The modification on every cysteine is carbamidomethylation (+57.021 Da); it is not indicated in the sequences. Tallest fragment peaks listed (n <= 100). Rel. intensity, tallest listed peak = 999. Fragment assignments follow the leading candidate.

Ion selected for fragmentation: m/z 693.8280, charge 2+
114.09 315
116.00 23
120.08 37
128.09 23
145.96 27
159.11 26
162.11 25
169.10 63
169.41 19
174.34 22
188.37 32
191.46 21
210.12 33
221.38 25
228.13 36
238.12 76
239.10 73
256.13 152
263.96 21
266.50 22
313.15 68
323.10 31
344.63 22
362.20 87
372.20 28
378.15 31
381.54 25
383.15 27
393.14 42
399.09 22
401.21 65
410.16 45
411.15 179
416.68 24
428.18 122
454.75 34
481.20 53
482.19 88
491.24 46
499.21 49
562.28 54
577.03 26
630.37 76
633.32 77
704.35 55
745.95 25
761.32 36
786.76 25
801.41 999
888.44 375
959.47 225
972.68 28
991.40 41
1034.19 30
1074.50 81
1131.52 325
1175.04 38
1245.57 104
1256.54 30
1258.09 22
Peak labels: [(801.41, "y9"), (888.44, "y10"), (1131.52, "y13"), (114.09, "a1"), (959.47, "y11"), (411.15, "b4-NH3"), (256.13, "b2"), (428.18, "b4"), (1245.57, "y14"), (482.19, "b5-NH3"), (362.20, "y4"), (1074.50, "y12"), (633.32, "y7"), (238.12, "b2-H2O"), (239.10, "b2-NH3"), (313.15, "b3"), (401.21, "y9 2+"), (169.10, "internal PA"), (562.28, "y6"), (481.20, "b5-H2O"), (499.21, "b5"), (491.24, "y5"), (410.16, "b4-H2O"), (228.13, "a2")]
Peptide: [+42.0106]-VNGDASPAAAESGAK
Probability correct: 99%
Alternative assignments: none
Formula: C56H91N17O24
Monoisotopic mass: 1385.6423 Da
Mass error: -0.6 ppm
Cleavages seen: 10 of 14
Source protein: Myristoylated alanine-rich C-kinase substrate (MARCKS, P29966)
Location: 41-55
Species: Homo sapiens

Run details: Sample organism: Homo sapiens. Digested with trypsin. Fragmentation was carried out by HCD.